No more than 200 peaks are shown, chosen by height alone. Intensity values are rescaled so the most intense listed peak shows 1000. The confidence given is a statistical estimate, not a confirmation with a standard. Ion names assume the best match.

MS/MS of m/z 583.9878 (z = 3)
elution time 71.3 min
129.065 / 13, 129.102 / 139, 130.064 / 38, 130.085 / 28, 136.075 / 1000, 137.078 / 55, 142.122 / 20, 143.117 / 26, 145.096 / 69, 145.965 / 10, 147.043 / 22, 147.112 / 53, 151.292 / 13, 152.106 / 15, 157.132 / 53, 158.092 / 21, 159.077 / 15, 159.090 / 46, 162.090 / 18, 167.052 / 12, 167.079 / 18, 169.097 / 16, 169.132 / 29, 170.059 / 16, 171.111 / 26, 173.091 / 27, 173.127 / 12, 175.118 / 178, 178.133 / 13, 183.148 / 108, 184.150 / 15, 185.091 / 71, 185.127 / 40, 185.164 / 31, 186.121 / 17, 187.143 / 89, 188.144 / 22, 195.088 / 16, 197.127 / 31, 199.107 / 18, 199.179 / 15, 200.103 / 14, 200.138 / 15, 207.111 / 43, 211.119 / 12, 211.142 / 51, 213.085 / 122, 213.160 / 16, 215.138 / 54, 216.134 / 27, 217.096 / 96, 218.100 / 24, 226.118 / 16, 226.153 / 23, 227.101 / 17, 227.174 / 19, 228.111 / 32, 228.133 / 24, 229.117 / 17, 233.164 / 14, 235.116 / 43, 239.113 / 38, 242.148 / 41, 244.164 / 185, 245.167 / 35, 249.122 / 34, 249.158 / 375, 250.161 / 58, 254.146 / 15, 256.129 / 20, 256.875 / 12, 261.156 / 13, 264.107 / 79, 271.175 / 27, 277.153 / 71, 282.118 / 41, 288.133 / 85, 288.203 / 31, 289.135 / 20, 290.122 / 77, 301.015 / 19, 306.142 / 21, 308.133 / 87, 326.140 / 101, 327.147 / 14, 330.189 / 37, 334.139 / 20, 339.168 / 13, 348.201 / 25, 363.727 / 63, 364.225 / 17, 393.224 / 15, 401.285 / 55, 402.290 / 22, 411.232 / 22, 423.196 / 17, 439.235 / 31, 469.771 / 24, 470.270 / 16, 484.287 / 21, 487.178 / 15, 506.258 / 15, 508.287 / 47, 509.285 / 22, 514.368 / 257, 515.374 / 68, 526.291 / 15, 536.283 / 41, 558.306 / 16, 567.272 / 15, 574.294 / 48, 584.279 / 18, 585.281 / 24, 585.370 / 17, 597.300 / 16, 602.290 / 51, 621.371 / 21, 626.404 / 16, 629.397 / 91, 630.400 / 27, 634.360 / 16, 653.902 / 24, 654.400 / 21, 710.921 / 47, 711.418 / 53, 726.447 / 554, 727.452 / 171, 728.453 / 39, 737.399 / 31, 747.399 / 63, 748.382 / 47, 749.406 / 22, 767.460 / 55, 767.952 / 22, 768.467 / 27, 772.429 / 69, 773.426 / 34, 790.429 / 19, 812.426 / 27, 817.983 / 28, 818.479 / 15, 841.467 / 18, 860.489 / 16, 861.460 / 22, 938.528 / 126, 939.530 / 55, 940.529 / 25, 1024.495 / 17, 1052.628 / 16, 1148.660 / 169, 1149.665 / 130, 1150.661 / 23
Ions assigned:
y1	175.118
y2	288.203
y3	401.285
y4	514.368
y5	629.397
y6	726.447
y6(2+)	363.727
y7	841.467
y8	938.528
y8(2+)	469.771
y10	1148.660
y13(2+)	737.399
b2	277.153
b5	602.290
b7	812.426
b9	1024.495
y1-NH3	158.092
y2-NH3	271.175
y11-H2O(2+)	634.360
a2	249.158
a5	574.294
PL-CO internal	183.148
PD-CO internal	185.091
LL-CO internal	199.179
TH-CO internal	211.119
PL internal	211.142
PD internal	213.085
LL internal	227.174
DL internal	229.117
HP internal	235.116
TH internal	239.113
HPL internal	348.201
STHP internal	423.196
immonium Y	136.075
immonium Y+i	137.078
PL-CO internal+i	184.150
a2+i	250.161
y6(2+)+i	364.225
y3+i	402.290
y8(2+)+i	470.270
y4+i	515.374
y5+i	630.400
y6+i	727.452
y6+2i	728.453
y8+i	939.530
y8+2i	940.529
y10+i	1149.665
y10+2i	1150.661
Candidates, best first:
1) YLSTHPLPDPDLLIR (confidence 99%)
Mods: none
Chemical formula: C81H128N20O23
Calculated mass: 1748.9461 Da
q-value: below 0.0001
Organism: Nitrospira moscoviensis
Precursor neutral mass: 1748.942 Da

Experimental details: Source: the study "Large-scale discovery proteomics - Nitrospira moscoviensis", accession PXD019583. The biological material was derived from Nitrospira moscoviensis. Sample conditions: run type: fraction series; strain: M-1; genome: NZ_CP011801.1; material: cells; medium: NOB mineral salts medium with nitrite; setting: membrane bioreactor, steady state; extract: soluble protein fraction, high pH reversed-phase fractionated; fraction: high pH fraction 6. Proteolysis was carried out with trypsin. Instrument used: Q Exactive.